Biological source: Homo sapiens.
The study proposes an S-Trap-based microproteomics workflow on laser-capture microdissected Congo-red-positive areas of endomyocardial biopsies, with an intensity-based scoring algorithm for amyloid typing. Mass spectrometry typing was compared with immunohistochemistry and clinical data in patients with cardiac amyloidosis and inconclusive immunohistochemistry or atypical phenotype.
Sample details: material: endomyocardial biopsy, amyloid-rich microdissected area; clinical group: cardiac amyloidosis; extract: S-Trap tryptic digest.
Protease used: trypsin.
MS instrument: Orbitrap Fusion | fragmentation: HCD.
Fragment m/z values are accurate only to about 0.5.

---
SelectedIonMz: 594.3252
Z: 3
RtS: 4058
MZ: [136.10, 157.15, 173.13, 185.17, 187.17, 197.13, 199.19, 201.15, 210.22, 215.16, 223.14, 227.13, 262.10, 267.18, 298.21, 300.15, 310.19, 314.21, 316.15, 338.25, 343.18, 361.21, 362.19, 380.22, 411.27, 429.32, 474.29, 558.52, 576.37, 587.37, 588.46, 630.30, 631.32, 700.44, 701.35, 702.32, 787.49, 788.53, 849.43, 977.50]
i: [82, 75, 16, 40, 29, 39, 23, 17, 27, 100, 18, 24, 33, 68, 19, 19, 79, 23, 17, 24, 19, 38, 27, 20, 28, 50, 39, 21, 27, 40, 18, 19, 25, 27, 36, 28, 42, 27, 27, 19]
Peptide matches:
  AIIDTTESYSLLIVDK (99%)
Elemental formula: C80H133N17O28 | Calculated mass: 1779.9506 Da | Residues the ladder does not order: A1-I2, D4-Y9, D15-K16
Ions assigned: 136.10 imm(Y) | 157.15 a2 | 787.49 y7 | 587.37 y5 | 185.17 b2 | 474.29 y4 | 361.21 y3 | 262.10 y2 | 788.53 y7 13C | 700.44 y6 | 298.21 b3 | 343.18 y3-H2O | 588.46 y5 13C